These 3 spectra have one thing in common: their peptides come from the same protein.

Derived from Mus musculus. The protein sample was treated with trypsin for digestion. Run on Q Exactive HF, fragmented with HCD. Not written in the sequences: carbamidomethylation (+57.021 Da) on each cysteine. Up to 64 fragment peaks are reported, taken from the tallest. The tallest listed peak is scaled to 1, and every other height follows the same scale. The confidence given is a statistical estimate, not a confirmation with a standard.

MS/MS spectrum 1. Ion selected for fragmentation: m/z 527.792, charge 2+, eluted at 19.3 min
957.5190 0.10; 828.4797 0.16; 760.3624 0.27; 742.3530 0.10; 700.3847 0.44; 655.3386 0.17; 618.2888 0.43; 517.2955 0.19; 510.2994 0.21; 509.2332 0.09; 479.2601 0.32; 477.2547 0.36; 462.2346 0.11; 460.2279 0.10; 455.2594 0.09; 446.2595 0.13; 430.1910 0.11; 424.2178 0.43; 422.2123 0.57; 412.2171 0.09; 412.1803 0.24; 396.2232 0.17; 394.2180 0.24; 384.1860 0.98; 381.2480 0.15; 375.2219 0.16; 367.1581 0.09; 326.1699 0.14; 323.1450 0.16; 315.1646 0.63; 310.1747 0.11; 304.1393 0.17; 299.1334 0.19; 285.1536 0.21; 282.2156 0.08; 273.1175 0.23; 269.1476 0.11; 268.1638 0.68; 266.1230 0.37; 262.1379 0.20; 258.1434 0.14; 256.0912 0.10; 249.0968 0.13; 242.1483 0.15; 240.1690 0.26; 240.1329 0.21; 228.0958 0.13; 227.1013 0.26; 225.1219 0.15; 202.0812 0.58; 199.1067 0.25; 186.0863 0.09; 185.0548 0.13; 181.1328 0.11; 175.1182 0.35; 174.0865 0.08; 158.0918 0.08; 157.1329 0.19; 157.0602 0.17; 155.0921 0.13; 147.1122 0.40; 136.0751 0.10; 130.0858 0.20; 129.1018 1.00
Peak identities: y1 +K (147.1122) | y3 +VE (375.2219) | y6 +PEV (700.3847) | y7 +K (828.4797) | y8 +E (957.5190) | y8²⁺ (479.2601) | b2 +PE (227.1013) | y1-H2O (129.1018) | y1-NH3 (130.0858) | y2-H2O (258.1434) | a2 (199.1067)
ID: PEKPEVVEK (0.99)

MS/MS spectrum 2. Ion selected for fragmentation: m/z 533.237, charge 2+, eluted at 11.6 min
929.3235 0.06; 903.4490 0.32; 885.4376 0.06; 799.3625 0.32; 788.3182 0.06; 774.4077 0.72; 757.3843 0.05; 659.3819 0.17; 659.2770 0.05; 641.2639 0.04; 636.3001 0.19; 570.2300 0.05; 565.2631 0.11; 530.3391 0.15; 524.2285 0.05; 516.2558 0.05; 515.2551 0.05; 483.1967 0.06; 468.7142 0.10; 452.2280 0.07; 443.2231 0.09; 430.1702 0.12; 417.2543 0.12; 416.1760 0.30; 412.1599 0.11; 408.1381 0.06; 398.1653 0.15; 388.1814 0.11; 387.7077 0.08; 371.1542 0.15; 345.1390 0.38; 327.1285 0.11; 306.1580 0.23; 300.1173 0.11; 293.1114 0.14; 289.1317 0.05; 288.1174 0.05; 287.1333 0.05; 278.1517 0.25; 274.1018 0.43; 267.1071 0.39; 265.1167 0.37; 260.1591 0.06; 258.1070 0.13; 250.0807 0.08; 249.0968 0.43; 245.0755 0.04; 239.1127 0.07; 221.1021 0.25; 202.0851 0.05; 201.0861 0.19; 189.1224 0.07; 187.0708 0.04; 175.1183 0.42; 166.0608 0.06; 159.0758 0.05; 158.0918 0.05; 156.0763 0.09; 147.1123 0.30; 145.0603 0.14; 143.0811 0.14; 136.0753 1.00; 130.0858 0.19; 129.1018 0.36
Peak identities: y1 +K (147.1123) | y2 +M (278.1517) | y5 +SAE (565.2631) | y6 +A (636.3001) | y7 +Y (799.3625) | y8²⁺ +H (468.7142) | b2 +EH (267.1071) | b3 +Y (430.1702) | b6 +ASA (659.2770) | b7 +E (788.3182) | y1-H2O (129.1018) | y1-NH3 (130.0858) | b2-H2O (249.0968) | b3-H2O (412.1599) | b4-H2O (483.1967) | b5-H2O (570.2300) | b6-H2O (641.2639) | a2 (239.1127) | precursor-H2O²⁺ (524.2285) | internal-SAE (288.1174) | imm Y (136.0753)
ID: EHYASAEMK (0.99)

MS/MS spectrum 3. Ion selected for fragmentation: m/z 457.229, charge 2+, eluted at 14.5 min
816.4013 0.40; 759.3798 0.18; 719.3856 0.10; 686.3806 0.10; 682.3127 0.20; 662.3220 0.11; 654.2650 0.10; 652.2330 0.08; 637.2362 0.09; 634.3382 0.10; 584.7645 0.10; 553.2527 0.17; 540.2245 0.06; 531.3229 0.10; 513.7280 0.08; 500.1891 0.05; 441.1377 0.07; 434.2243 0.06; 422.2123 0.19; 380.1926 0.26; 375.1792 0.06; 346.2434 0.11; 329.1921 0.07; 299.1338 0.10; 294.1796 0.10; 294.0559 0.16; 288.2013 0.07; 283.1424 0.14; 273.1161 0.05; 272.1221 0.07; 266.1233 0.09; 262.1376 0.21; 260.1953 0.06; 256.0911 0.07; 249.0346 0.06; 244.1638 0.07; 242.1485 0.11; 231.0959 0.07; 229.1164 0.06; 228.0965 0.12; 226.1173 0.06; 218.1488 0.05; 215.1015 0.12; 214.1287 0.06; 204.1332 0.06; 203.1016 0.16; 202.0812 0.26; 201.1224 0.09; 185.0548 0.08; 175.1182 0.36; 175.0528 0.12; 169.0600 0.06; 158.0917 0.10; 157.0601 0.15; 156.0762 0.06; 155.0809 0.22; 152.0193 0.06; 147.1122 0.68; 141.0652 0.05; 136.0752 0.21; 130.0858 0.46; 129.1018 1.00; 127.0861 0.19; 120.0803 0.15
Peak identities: y1 +K (147.1122) | y2 +L (260.1953) | y5 +CQN (662.3220) | y6 +P (759.3798) | y6²⁺ (380.1926) | y7 +G (816.4013) | b2 +PG (155.0809) | b5 +PCQ (540.2245) | b6 +N (654.2650) | y1-H2O (129.1018) | y1-NH3 (130.0858) | b6-NH3 (637.2362) | a2 (127.0861) | internal-PCQN (500.1891)
ID: PGPCQNLK (0.99)

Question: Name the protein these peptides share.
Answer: Titin (Ttn, A2ASS6).